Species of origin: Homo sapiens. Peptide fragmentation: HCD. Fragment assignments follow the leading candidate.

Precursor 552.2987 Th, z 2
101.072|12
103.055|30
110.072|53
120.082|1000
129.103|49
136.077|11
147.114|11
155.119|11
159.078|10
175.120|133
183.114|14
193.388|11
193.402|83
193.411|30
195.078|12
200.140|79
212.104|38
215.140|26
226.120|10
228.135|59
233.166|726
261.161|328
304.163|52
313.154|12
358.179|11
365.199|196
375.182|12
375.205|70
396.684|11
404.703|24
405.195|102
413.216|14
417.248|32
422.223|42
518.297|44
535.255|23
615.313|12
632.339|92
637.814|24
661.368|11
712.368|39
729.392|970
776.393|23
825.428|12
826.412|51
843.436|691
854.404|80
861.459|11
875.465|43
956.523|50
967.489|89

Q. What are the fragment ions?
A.
y1 175.120
y2 304.163
y3 417.248
y4 518.297
y5 632.339
y6 729.392
y6++ 365.199
y7 843.436
y7++ 422.223
y8 956.523
b2 261.161
b3 375.205
y5-NH3 615.313
y6-NH3 712.368
y7-H2O 825.428
y7-NH3 826.412
y7-H2O++ 413.216
b3-NH3 358.179
a2 233.166
int LN-CO 200.140
int NP 212.104
int TL 215.140
int LN 228.135
int PNT 313.154
F immonium 120.082

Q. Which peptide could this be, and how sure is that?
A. FLNPNTLER (very strong)

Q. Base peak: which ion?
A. The peak at m/z 120.082 is F immonium: the immonium ion of phenylalanine.

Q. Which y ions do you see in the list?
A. y1, y2, y3, y4, y5, y6, y7 and y8.